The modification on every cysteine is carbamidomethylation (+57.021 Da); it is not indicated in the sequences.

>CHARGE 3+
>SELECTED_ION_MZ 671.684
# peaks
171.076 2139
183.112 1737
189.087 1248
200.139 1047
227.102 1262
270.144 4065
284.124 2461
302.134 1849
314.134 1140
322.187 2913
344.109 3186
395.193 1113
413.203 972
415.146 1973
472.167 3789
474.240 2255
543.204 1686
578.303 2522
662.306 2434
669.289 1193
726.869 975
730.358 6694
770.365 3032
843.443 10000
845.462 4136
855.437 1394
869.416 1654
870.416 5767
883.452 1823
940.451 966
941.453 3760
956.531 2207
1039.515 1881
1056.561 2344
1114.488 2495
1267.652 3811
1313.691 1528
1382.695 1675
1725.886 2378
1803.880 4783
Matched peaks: 171.08 -> b2-18 | 189.09 -> b2 | 270.14 -> b3-18 | 314.13 -> internal PES | 413.20 -> internal VPES | 474.24 -> y4 | 730.36 -> y6 | 843.44 -> y7 | 956.53 -> y8 | 1313.69 -> y11 | 1725.89 -> y15
Top hit: STVPESVTQQILQQNQGR
Match probability: 90%
Elemental formula: C83H141N27O31
Calculated mass: 2012.0287 Da
Explained intensity: 33%
Bonds covered: 7 of 17

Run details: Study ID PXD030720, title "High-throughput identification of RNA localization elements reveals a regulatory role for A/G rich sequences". In terms of species, the sample is from Mus musculus. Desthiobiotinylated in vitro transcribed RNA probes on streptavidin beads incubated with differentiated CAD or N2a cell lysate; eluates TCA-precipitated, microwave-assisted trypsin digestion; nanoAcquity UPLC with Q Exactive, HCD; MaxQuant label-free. Conditions of this sample: material: RNA pull-down eluate from differentiated neuronal cell lysate; extract: desthiobiotinylated RNA affinity purification. Protease used: trypsin. Run on Q Exactive HF. Where isotope peaks gave a fragment's charge, it was converted to its singly charged m/z.